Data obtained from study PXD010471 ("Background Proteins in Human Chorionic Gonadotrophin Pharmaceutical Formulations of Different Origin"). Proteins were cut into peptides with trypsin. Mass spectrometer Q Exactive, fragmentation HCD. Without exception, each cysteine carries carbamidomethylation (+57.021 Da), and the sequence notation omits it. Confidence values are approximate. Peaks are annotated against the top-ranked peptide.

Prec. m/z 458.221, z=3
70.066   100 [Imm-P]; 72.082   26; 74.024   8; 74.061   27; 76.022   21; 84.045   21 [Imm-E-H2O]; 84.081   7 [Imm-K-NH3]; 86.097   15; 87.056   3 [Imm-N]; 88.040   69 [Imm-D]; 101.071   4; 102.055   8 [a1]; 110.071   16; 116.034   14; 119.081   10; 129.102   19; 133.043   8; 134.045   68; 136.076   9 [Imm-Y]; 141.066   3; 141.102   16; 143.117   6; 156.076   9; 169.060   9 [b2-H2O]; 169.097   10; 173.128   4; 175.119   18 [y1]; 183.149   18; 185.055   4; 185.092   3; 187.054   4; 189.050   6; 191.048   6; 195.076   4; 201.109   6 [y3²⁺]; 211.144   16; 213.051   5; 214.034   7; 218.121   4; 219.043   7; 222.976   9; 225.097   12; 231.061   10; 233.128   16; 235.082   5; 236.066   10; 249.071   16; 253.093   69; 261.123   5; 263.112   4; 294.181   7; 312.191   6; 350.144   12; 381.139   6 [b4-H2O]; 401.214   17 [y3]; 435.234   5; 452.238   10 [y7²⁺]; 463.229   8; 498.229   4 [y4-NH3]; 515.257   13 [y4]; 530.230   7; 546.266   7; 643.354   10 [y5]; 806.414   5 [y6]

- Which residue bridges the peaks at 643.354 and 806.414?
  Taking the difference yields 163.060, in agreement with tyrosine (Y), residue mass 163.063.

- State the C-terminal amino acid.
  Arginine (R)

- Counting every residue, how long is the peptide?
  It contains 12 residues.

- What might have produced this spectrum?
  {"EGDPAPYKNPER": "firm"}